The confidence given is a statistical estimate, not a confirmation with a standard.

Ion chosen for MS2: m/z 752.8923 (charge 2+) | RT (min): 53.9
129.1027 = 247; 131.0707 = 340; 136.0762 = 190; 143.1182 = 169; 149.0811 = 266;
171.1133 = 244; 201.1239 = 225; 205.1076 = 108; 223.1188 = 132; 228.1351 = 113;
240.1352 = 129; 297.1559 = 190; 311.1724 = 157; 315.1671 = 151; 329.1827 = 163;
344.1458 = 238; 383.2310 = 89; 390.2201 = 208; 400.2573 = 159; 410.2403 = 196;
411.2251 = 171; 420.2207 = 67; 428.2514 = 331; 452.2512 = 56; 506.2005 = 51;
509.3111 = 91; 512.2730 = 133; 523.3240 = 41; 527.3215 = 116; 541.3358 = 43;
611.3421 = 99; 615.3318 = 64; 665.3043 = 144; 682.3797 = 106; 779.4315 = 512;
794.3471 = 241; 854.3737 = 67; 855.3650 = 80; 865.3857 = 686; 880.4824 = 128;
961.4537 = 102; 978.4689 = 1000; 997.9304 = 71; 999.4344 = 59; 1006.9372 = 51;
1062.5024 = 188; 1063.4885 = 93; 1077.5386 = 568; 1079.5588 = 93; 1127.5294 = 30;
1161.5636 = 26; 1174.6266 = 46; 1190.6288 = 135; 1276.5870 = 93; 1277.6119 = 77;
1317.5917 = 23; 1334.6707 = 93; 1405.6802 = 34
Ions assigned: y9 (978.4689) | y8 (865.3857) | y10 (1077.5386) | b5 (428.2514) | b2 (171.1133) | y7 (794.3471) | internal-SL (201.1239) | b5-H2O (410.2403) | b4-H2O (297.1559) | a2 (143.1182) | internal-AGSL (329.1827) | a5 (400.2573) | b4 (315.1671) | y6 (665.3043) | y11 (1190.6288) | b6 (527.3215) | b3 (228.1351) | y13 (1334.6707) | b6-H2O (509.3111) | y4 (420.2207)
Peptide candidates:
#1 VAGSLVIAENMSGTR - 0.99
Modified residues: none
Molecular formula: C62H109N19O22S
Calculated mass: 1503.7715 Da
Error: -1.0 ppm
Neutral mass: 1503.770 Da
Residues the ladder does not order: V1-A2, N10-M11, S12-R15

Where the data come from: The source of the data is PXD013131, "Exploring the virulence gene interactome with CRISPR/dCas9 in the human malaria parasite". Derived from Plasmodium falciparum 3D7. Sample conditions: strain: 3D7. The enzyme used for digestion was trypsin. MS instrument: Q Exactive HF-X | fragmentation: HCD.